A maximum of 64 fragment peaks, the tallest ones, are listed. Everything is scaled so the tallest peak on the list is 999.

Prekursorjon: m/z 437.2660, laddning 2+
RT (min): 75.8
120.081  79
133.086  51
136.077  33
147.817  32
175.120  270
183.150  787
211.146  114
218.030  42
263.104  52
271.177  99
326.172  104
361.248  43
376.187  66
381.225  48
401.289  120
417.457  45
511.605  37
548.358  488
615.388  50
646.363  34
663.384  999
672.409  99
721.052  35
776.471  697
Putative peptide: PLDFLLR (99%)
Theoretical neutral mass: 872.5120 Da; Bonds covered: 5 of 6; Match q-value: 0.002; Measured neutral mass: 872.517 Da; Order not shown by the fragments: none
Ion assignments:
mz,ion
120.081,F immonium
175.120,y1
183.150,a2
211.146,b2
263.104,internal DF
271.177,y2-NH3
326.172,b3
376.187,internal LDF
401.289,y3
548.358,y4
646.363,y5-NH3
663.384,y5
776.471,y6

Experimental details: This one is from Saccharomyces cerevisiae. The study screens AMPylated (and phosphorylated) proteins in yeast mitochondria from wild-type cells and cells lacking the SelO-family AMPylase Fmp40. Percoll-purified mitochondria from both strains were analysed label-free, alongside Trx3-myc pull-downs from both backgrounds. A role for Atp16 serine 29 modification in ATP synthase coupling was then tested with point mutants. Sample details: material: mitochondria; genotype: fmp40 deletion; method: Orbitrap Exploris 480, DDA positive mode. Peptides were generated by digestion with trypsin. Acquired with HCD fragmentation.